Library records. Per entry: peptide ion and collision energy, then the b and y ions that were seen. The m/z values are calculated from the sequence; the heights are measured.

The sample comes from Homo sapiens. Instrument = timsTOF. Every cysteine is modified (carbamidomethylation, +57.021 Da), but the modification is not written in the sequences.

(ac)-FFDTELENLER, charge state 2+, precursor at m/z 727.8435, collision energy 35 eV
1265.601	55.4 <y10>
1118.532	42.8 <y9>
1003.505	80.4 <y8>
902.458	61.6 <y7>
795.356	55.4 <b6>
773.415	51.8 <y6>
682.272	34.8 <b5>
660.331	100.0 <y5>
531.289	50.9 <y4>
452.182	95.6 <b3>

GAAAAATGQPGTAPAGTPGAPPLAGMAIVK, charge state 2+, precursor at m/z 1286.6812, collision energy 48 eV
1576.771	100.0 <b20>
1547.861	51.2 <y17>
1322.750	54.9 <y14>
1221.702	31.7 <y13>
1025.501	36.6 <b13>
996.591	73.2 <y10>
853.416	70.8 <b11>
699.342	37.8 <b9>
618.364	98.8 <y6>

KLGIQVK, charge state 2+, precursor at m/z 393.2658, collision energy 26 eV
657.429	52.4 <y6>
639.419	10.8 <b6>
544.345	100.0 <y5>
540.350	16.6 <b5>
487.324	20.9 <y4>
412.292	16.9 <b4>
374.240	19.7 <y3>
246.181	18.9 <y2>

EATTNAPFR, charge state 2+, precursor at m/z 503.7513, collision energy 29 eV
877.453	7.5 <y8>
806.416	53.6 <y7>
705.368	42.9 <y6>
604.320	100.0 <y5>
588.262	10.7 <b6>
490.277	46.6 <y4>
419.240	33.3 <y3>
322.187	11.1 <y2>
302.135	31.6 <b3>
201.087	22.2 <b2>

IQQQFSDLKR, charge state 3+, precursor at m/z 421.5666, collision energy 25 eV
893.484	59.4 <y7>
765.425	51.1 <y6>
618.357	100.0 <y5>
575.304	57.1 <y9++>
544.790	75.2 <b9++>
531.325	74.4 <y4>
498.267	47.4 <b4>
447.246	48.9 <y7++>
416.298	49.6 <y3>
383.216	85.0 <y6++>
370.208	16.5 <b3>
303.214	79.0 <y2>

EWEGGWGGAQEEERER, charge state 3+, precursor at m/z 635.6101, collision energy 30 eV
1103.508	13.6 <y9>
847.390	11.7 <y6>
795.351	84.4 <y14++>
730.829	44.8 <y13++>
718.348	5.6 <y5>
702.319	66.7 <y12++>
673.808	20.6 <y11++>
580.768	100.0 <y10++>
559.215	24.5 <b5>
552.257	21.6 <y9++>
523.747	12.8 <y8++>
502.193	13.8 <b4>
488.228	25.5 <y7++>
424.199	8.9 <y6++>
316.129	12.5 <b2>

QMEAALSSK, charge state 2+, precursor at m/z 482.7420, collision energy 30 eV
836.418	21.2 <y8>
705.378	39.9 <y7>
576.335	43.0 <y6>
505.298	64.3 <y5>
434.261	100.0 <y4>
389.149	28.0 <b3>
321.177	43.5 <y3>
260.106	68.4 <b2>